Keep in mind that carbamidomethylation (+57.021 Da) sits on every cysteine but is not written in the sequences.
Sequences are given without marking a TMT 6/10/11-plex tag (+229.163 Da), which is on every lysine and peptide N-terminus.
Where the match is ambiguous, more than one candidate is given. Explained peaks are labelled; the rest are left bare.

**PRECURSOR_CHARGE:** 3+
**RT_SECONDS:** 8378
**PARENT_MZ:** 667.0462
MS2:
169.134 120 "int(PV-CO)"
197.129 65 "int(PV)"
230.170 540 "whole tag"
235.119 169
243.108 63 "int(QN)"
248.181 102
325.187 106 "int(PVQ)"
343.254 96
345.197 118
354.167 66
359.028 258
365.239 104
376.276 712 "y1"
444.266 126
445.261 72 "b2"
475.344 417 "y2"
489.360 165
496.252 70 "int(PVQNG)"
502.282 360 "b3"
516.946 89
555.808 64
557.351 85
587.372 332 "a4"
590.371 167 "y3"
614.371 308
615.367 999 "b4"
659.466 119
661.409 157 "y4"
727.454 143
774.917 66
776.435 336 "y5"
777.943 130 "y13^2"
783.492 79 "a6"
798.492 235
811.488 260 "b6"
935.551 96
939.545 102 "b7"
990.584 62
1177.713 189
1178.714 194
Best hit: TNGLPVQNGIDADVK
Confidence in the match: 99%
Other candidates: none close
Calculated monoisotopic mass: 1998.1151 Da
Explained intensity: 64%
Backbone bonds with an ion: 10 of 14
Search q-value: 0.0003
Species: Homo sapiens
Precursor neutral mass: 1998.117 Da
Residues whose order the peaks leave open: T1-N2, P5-V6, N8-I10

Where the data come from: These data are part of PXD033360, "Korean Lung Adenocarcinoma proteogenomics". The sample was taken from Homo sapiens. The digest was prepared with trypsin. Measured on Q Exactive (HCD).